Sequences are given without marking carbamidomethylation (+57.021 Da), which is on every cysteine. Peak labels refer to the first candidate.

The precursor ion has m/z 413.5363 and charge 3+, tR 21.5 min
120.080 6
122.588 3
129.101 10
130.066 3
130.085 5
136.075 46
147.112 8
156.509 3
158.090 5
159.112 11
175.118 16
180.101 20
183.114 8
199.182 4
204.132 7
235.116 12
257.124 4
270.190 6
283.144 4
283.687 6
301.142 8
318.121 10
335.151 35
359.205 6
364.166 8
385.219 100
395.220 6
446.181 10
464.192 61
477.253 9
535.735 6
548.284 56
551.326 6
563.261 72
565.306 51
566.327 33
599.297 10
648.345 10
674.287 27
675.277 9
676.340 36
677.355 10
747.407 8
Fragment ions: immonium Y = 136.075, y1-NH3 = 158.090, y1 = 175.118, b2 = 270.190, y2-NH3 = 318.121, y2 = 335.151, b3 = 385.219, y3-H2O = 446.181, y3 = 464.192, b4 = 548.284, y4 = 563.261, a5 = 648.345, y5-NH3 = 674.287, b5 = 676.340
Candidates, best first: {"RLDYQVECR": "very strong"}
Chemical formula: C51H83N17O17S; Share of listed intensity explained: 63%; Bond coverage: 7 of 8; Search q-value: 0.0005; Protein: ATP synthase subunit b, mitochondrial (ATPsynB, Q94516); Organism: Drosophila melanogaster; Observed mass: 1237.587 Da

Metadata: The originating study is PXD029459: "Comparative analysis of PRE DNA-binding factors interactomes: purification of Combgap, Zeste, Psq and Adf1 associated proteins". Organism of origin: Drosophila melanogaster. Sample details: strain: S2 cells; material: nuclear extract; extract: immunoprecipitation eluate. The sample was digested using trypsin. Recorded on Orbitrap Fusion Lumos.